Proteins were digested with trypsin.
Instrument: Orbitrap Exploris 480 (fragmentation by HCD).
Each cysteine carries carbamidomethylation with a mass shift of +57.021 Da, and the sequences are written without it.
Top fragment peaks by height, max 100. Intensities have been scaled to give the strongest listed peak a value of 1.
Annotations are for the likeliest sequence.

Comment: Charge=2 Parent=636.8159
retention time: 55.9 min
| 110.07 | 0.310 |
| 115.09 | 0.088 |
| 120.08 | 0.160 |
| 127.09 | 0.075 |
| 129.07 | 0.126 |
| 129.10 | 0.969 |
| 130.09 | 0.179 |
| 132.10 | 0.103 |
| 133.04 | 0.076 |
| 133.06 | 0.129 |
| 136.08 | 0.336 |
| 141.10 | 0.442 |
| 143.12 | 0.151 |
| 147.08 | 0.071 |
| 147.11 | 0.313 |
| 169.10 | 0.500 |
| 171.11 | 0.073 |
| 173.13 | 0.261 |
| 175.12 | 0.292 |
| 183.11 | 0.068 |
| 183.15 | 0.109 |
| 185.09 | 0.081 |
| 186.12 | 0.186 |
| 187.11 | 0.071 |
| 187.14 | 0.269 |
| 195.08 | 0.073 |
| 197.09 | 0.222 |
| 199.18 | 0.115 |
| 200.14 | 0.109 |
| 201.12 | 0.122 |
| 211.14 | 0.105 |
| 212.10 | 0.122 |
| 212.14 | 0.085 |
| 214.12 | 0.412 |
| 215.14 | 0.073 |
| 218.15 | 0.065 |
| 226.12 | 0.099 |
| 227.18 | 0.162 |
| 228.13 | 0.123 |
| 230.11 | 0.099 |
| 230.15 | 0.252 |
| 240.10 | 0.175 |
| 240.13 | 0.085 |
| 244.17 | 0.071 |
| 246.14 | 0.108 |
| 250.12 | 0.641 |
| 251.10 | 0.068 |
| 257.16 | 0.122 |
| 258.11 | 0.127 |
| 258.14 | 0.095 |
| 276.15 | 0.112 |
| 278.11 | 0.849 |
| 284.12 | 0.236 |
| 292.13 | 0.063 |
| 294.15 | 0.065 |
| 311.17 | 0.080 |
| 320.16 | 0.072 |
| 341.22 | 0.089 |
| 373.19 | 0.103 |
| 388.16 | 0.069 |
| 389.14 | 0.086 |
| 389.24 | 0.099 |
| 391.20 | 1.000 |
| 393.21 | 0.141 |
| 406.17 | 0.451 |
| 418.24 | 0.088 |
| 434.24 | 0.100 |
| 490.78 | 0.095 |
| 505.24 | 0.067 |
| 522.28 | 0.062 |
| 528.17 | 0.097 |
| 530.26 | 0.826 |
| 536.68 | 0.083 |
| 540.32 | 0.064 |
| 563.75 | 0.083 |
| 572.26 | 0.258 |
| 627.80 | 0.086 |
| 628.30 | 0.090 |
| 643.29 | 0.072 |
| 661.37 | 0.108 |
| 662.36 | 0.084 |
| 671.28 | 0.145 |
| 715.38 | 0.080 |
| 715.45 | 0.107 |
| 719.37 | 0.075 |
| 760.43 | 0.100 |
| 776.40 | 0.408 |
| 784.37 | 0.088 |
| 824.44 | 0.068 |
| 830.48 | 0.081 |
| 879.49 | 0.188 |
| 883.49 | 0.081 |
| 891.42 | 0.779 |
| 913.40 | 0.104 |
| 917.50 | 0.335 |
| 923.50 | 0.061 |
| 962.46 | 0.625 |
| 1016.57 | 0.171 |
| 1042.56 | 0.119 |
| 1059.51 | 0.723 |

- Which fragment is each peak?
  * 129.10 = y1-H2O+
* 130.09 = y1-NH3+
* 133.04 = C(cam) immonium
* 147.11 = y1+
* 186.12 = a2+
* 197.09 = b2-NH3+
* 214.12 = b2+
* 258.14 = y2-H2O+
* 276.15 = y2+
* 284.12 = int(PAD)
* 294.15 = b3-NH3+
* 311.17 = b3+
* 388.16 = int(GGCL)
* 389.24 = y3+
* 530.26 = y10++
* 628.30 = prec-NH3++
* 719.37 = y6+
* 776.40 = y7+
* 891.42 = y8+
* 962.46 = y9+
* 1059.51 = y10+

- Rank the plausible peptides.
  1. VNPADGGCLLEK (confident, 99%)